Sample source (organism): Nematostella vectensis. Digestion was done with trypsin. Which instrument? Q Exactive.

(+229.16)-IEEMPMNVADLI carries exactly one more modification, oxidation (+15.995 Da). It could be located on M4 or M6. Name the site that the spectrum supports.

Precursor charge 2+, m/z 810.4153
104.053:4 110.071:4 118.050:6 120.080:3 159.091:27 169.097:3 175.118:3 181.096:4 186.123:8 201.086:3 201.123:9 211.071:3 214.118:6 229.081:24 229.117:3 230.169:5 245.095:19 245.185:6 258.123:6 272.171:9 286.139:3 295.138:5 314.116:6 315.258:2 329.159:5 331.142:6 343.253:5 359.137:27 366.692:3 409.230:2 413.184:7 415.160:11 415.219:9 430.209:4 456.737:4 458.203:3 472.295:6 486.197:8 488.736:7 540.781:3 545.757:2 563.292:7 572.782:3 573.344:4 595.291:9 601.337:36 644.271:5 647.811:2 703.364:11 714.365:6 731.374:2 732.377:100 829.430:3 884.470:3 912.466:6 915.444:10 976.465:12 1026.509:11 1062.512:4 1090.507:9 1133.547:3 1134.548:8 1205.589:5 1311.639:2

For b(4) at 732.377 and b(5) at 829.430, M6 gives a match and placement on M4 gives none. The modified residue is M6: (+229.16)-IEEMPM(+15.99)NVADLI.

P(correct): 99%
Assigned peaks: 245.185 -> y(2) +LI | 343.253 -> b(1) +(+229.16)-I | 472.295 -> b(2) +E | 601.337 -> b(3) +E | 732.377 -> b(4) +M | 829.430 -> b(5) +P | 976.465 -> b(6) +M(+15.99) | 1090.507 -> b(7) +N | 714.365 -> b(4)-H2O | 912.466 -> b(6)-CH4SO | 1026.509 -> b(7)-CH4SO | 1311.639 -> b(10)-CH4SO | 315.258 -> a(1) | 573.344 -> a(3) | 1062.512 -> a(7) | 286.139 -> internal VAD | 359.137 -> internal PM(+15.99)N | 458.203 -> internal PM(+15.99)NV | 644.271 -> internal PM(+15.99)NVAD | 104.053 -> Imm-M | 230.169 -> cleaved tag